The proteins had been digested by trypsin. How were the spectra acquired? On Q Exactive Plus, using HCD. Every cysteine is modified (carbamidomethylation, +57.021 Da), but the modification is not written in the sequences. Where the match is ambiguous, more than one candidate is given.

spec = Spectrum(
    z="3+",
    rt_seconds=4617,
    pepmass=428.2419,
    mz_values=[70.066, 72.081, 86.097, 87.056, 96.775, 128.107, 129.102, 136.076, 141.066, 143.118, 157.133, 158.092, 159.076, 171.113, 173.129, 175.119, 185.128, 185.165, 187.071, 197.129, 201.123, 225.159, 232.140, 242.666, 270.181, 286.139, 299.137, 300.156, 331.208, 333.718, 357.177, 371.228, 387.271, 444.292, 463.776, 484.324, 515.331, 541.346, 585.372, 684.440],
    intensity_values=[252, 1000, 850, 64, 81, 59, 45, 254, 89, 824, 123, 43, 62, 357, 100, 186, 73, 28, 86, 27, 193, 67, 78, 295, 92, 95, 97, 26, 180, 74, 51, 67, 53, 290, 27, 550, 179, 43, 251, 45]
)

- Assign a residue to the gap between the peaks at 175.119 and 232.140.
  The interval measures 57.021 and matches glycine (G), residue mass 57.021.

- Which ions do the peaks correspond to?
  70.066 imm. P, 72.081 imm. V, 86.097 imm. L/I, 87.056 imm. N, 157.133 int. LA-CO, 158.092 y1-NH3, 159.076 a2, 175.119 y1, 185.128 int. LA, 187.071 b2, 232.140 y2, 286.139 b3, 299.137 int. PSN, 331.208 y3, 357.177 b4, 444.292 y4, 463.776 y9^2, 515.331 y5

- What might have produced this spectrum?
  ADVAPSNLAIVGR
Confidence: 99%
Looks chimeric with: GLVTPVLR/2 at m/z 427.78, with 171.113 b2, 270.181 b3, 371.228 b4, 387.271 y3, 484.324 y4, 585.372 y5, 684.440 y6